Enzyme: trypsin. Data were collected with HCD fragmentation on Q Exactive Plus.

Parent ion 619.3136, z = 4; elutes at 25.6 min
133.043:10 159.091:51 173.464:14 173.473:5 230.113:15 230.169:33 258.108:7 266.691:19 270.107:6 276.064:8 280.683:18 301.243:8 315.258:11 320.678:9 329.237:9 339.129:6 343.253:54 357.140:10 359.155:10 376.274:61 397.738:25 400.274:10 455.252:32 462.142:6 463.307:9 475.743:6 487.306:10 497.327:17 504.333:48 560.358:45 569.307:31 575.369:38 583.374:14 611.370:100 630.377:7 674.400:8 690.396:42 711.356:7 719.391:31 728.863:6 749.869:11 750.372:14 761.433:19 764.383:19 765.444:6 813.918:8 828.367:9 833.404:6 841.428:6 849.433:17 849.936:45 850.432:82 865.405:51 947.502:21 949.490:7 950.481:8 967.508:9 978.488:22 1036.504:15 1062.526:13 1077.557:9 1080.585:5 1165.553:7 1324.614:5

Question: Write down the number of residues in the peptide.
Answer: Residues: 18.

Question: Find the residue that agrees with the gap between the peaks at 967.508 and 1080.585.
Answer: Difference 113.077, in line with leucine or isoleucine (L/I) (residue mass 113.084).

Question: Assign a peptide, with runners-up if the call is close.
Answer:
  (tmt)-IPGNPGN(deam)SITQEWC(cam)DAQK(tmt) | 95%

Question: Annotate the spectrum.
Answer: 376.274 [y1], 504.333 [y2], 575.369 [y3], 690.396 [y4], 850.432 [y5], 1036.504 [y6], 1165.553 [y7], 343.253 [b1], 497.327 [b3], 611.370 [b4], 765.444 [b6], 967.508 [b8], 1080.585 [b9], 487.306 [y2-NH3], 833.404 [y5-NH3], 949.490 [b8-H2O], 950.481 [b8-NH3], 315.258 [a1], 583.374 [a4], 230.113 [internal TQ], 258.108 [internal QE], 270.107 [internal PGN(deam)], 276.064 [internal C(cam)D], 357.140 [internal PGN(deam)S], 359.155 [internal TQE], 462.142 [internal WC(cam)D], 133.043 [immonium C(cam)], 159.091 [immonium W], 230.169 [cleaved tag]

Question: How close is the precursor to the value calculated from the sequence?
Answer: With a calculated m/z of 619.3151, the error comes to -2.4 ppm.

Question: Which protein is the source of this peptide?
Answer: Glucanase (CTHT_0031000, G0S477, Chaetomium thermophilum), residues 340 to 357.

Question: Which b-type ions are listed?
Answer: b1, b3, b4, b6, b8 and b9.